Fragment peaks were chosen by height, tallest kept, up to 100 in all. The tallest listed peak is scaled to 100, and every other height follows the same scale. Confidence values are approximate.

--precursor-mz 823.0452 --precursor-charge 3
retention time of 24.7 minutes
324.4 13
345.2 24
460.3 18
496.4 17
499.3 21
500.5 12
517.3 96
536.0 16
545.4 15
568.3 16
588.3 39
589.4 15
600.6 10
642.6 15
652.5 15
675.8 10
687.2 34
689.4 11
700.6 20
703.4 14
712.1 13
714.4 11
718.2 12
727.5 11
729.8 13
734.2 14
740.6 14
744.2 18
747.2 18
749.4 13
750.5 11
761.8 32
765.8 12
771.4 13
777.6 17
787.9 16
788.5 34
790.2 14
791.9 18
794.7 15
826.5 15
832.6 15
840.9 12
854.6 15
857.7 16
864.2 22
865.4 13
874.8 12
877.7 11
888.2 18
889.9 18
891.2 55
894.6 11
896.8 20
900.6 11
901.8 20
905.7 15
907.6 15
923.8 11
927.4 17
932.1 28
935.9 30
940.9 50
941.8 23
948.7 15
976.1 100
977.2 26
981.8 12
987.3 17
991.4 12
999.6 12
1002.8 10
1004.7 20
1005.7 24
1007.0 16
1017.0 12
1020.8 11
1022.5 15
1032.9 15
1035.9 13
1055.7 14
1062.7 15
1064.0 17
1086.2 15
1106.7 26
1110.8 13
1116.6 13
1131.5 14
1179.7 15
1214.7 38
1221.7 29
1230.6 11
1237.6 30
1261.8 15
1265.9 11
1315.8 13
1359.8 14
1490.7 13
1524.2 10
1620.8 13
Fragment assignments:
- b_17^2+, 976.1
- y_4, 517.3
- b_15^2+, 891.2
- b_16^2+, 940.9
- y_5, 588.3
- y_6, 687.2
- b_13^2+, 761.8
- y_10, 1237.6
- y_2, 345.2
- b_18^2+, 1004.7
- y_3, 460.3
- y_5 13C, 589.4
- b_14^2+, 826.5
- y_13^2+, 790.2
- b_12, 1359.8
- b_11, 1230.6
Peptide: QMAPVAYQNQVEYEEVAGDC[Carbamidomethyl]R[Label:13C(6)15N(4)] (99%)
Modifications: carbamidomethylation on C20 and a heavy SILAC label on R21
Precursor error: +12.9 ppm
Bond coverage: 10 of 20
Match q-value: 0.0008
Protein: Methylcytosine dioxygenase TET1 (Tet1, Q3URK3)
Organism: Mus musculus
Stretches of unproven order: Q1-Q8, N9-V11, C20-R21

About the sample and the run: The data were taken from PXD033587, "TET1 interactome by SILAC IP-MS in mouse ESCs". This sample is of Mus musculus origin. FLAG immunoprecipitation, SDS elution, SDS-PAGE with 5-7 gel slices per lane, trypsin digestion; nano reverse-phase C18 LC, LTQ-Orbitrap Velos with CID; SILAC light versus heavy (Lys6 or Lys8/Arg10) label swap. Sample details: material: embryonic stem cells; silac mix: empty vector IP (light) vs Tet1 FLAG IP (heavy). Enzyme: trypsin. Acquisition details: instrument LTQ Orbitrap Velos, fragmentation CID. Low-resolution MS/MS; allow 0.5 m/z on fragment masses.